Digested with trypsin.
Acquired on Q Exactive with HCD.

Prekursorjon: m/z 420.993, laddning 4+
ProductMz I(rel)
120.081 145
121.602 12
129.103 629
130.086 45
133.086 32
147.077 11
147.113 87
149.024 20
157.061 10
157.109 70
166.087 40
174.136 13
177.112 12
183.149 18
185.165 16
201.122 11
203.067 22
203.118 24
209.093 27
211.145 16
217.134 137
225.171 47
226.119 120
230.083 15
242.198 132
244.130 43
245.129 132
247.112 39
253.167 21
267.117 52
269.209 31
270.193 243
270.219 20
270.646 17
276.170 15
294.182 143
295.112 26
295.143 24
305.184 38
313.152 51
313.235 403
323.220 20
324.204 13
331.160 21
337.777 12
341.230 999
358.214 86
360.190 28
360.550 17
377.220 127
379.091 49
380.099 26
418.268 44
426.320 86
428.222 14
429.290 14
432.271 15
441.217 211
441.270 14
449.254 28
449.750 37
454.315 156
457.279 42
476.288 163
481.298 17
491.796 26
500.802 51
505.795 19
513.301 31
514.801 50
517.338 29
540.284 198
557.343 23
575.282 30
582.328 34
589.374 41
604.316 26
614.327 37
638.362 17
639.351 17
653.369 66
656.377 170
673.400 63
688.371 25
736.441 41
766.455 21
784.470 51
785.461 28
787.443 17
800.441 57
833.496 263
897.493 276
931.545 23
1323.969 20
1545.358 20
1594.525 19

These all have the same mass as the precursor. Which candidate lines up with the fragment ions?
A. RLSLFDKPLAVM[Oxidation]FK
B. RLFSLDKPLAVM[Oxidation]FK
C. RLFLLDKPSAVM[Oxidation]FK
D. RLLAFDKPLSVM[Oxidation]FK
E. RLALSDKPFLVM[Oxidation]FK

Option: E; peptide: RLALSDKPFLVM[Oxidation]FK.

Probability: 99%
Annotation: y1 at 147.113; y2 at 294.182; y3 at 441.217; y4 at 540.284; y4(2+) at 270.646; y5 at 653.369; y6 at 800.441; y7 at 897.493; y7(2+) at 449.254; y8(2+) at 513.301; y10(2+) at 614.327; b2 at 270.193; b3 at 341.230; b4 at 454.315; b6 at 656.377; b7 at 784.470; b8(2+) at 441.270; b9(2+) at 514.801; y1-H2O at 129.103; y1-NH3 at 130.086; y2-H2O at 276.170; y3-CH4SO at 377.220; y4-CH4SO at 476.288; y5-CH4SO at 589.374; y6-CH4SO at 736.441; y7-CH4SO at 833.496; y8-CH4SO(2+) at 481.298; y10-CH4SO(2+) at 582.328; b2-NH3 at 253.167; b3-H2O at 323.220; b3-NH3 at 324.204; b6-H2O at 638.362; b6-NH3 at 639.351; b7-H2O at 766.455; b9-H2O(2+) at 505.795; a2 at 242.198; a3 at 313.235; a4 at 426.320; internal LS at 201.122; internal SD at 203.067; internal PF-CO at 217.134; internal DK at 244.130; internal PF at 245.129; internal VM[Oxidation] at 247.112; internal M[Oxidation]F-CO at 267.117; internal M[Oxidation]F at 295.112; internal SDK-H2O at 313.152; internal SDK at 331.160; internal PFL at 358.214; internal PFLV at 457.279; internal PFLVM[Oxidation] at 604.316; imm(F) at 120.081